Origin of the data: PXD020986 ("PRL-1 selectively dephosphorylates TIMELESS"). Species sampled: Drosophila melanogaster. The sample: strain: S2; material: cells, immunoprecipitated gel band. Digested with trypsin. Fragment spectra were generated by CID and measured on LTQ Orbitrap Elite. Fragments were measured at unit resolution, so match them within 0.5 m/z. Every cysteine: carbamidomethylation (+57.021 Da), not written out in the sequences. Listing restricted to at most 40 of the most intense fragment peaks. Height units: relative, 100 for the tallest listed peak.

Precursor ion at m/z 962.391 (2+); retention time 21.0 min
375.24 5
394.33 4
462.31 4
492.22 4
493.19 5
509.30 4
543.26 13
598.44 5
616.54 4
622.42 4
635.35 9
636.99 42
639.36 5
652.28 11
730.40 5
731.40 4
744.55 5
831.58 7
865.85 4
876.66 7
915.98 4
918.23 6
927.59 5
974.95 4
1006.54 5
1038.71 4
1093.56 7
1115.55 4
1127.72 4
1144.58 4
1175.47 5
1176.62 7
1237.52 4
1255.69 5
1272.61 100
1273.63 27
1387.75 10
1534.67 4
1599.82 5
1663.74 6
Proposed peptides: {"GDYNSDPPCSSSNPANNK": "99%"}
Modified residues: only the fixed ones
Molecular formula: C76H114N24O33S
Share of listed intensity explained: 74%
Bonds covered: 10 of 17
Observed mass: 1922.767 Da
Peptide ends: one end was not made by the enzyme
Stretches of unproven order: G1-D2, Y3-S5, P8-C9, S12-N13, P14-A15, N17-K18
Marked peaks: y3 at 375.24, a5 at 509.30, y5 at 543.26, b6-NH3 at 635.35, y12++ at 636.99, y6-H2O at 639.36, b6 at 652.28, y7 at 744.55, y8 at 831.58, y16++ at 876.66, b9 at 1006.54, b10 at 1093.56, y11 at 1175.47, y12-NH3 at 1255.69, y12 at 1272.61, y12 iso1 at 1273.63, y13 at 1387.75, b16 at 1663.74